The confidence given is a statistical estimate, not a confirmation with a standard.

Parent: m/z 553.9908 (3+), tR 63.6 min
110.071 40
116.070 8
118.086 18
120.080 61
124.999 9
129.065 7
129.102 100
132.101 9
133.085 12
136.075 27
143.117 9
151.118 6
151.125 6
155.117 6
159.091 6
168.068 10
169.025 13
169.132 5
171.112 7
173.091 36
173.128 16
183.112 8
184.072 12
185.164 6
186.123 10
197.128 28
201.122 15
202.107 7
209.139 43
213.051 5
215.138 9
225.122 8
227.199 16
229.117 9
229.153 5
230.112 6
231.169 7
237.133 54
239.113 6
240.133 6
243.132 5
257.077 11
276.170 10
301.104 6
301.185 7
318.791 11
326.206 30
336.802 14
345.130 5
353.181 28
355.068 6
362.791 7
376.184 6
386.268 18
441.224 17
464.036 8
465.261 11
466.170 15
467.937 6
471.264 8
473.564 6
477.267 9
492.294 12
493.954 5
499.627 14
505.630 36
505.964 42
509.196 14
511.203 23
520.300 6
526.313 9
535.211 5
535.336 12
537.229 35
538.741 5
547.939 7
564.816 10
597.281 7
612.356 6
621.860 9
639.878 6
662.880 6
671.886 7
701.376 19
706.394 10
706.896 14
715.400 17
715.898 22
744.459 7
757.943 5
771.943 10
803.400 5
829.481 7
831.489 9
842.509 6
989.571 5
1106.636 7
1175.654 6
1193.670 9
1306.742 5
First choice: HVGFIFKNGKITSIV
Chance of being right: 0.99
Alternatives: none in contention
Mods: none | Monoisotopic mass: 1658.9508 Da | Error: -0.1 ppm | Backbone bonds with an ion: 8 of 14 | Taxon: Homo sapiens | Neutral mass: 1658.951 Da | Order taken from the database: H1-V2, G3-F4, I5-F6, N8-K10, I11-T12
Peaks accounted for: 118.09: y1 +V; 231.17: y2 +I; 831.49: y8; 237.13: b2 +HV; 441.22: b4 +GF; 701.38: b6 +IF; 829.48: b7 +K; 564.82: b10(2+) +NGK; 671.89: b12(2+) +IT; 715.40: b13(2+) +S; 771.94: b14(2+) +I; 612.36: b11-H2O(2+); 662.88: b12-H2O(2+); 706.39: b13-H2O(2+); 706.90: b13-NH3(2+); 209.14: a2; 110.07: imm H; 120.08: imm F; 715.90: b13(2+)+i

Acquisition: The origin of the sample is Homo sapiens. The sample: material: tumor tissue; clinical group: clear cell renal cell carcinoma; extract: HLA class II peptides (Tü39 and L243 immunoprecipitation). Data were acquired on peptides that had not been treated with a protease. Instrument: LTQ Orbitrap; fragmentation: HCD.